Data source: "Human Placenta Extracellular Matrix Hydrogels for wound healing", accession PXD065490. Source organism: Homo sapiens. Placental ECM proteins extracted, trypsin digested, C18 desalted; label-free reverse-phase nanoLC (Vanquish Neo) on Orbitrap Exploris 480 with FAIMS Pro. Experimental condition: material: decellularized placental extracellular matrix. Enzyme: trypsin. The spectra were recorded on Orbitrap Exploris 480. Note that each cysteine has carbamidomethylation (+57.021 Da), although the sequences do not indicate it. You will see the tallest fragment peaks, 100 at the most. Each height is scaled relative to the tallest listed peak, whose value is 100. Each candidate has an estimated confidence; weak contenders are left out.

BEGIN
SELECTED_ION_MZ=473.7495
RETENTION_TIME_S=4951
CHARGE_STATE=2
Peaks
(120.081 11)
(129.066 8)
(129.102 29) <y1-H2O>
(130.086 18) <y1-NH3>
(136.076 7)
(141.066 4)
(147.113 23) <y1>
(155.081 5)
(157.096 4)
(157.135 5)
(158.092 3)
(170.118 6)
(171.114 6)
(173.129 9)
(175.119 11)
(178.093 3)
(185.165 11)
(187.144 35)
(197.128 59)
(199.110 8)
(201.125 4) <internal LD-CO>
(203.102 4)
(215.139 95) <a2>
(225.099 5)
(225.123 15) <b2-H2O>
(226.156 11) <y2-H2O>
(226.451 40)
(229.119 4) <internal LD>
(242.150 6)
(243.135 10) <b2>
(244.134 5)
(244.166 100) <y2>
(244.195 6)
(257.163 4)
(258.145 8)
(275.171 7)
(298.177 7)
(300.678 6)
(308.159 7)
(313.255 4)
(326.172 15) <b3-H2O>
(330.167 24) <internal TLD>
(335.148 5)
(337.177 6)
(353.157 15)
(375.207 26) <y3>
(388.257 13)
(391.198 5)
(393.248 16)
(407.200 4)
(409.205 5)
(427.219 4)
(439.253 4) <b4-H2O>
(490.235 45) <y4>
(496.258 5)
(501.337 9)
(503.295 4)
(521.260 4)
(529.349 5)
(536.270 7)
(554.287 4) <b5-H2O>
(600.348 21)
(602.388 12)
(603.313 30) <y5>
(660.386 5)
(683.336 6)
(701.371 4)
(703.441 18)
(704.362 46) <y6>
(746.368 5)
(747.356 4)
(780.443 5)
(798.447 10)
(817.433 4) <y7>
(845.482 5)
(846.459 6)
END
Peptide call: ELTLDMPK - 99%
Elemental formula: C41H71N9O14S | Calculated mass: 945.4841 Da | Precursor error: +0.3 ppm | Cleavages seen: 7 of 7 | Neutral mass: 945.484 Da | Residues the ladder does not order: none
Apparently also in the isolation window: HSQPATPTPLQSR/3 at m/z 473.92, with y1 175.12, b2 225.10, b3 353.16, y4 503.30, y5 600.35, y7 798.45